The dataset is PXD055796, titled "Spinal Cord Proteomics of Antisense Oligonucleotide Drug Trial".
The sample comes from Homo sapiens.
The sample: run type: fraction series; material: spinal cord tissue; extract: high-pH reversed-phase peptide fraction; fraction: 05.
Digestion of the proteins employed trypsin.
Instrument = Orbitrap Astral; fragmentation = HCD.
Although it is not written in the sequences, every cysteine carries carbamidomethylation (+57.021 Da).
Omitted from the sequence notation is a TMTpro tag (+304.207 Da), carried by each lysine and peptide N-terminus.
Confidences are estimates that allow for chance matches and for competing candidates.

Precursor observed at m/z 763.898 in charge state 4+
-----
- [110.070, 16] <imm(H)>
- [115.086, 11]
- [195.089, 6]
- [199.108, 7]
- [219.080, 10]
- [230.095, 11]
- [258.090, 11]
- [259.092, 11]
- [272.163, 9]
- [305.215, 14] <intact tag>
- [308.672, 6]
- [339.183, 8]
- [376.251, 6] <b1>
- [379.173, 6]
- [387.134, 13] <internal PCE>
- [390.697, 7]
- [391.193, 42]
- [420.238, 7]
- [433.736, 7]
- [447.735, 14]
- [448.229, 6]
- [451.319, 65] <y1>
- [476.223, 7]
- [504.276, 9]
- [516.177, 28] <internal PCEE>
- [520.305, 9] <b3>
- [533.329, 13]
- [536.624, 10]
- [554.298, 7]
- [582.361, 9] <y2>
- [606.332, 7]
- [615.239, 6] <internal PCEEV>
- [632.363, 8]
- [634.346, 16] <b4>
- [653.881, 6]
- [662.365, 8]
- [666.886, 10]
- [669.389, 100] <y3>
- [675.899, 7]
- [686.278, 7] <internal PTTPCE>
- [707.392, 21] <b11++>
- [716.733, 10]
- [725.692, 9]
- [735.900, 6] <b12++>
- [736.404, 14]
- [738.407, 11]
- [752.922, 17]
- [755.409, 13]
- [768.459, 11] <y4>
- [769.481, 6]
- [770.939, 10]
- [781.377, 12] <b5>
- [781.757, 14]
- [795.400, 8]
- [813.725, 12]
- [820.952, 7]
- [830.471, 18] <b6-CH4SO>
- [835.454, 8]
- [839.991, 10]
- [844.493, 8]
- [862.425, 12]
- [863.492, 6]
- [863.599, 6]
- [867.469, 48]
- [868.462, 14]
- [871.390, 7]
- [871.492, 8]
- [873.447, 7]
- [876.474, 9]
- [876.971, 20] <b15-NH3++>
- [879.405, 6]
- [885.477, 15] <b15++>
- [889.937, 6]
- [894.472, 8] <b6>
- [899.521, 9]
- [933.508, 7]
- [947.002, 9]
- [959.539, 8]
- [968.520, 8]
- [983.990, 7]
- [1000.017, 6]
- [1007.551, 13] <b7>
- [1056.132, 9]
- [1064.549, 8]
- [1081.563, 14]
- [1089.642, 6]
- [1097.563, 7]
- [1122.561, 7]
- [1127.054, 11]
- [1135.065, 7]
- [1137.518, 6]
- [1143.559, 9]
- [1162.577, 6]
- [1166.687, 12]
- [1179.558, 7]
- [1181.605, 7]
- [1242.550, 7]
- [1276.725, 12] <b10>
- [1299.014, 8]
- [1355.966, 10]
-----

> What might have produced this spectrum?
AGSNM[Oxidation]LLIGVHGPTTPCEEVSMK, confident

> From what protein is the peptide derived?
Filamin-B (FLNB, O75369), residues 2540 to 2562.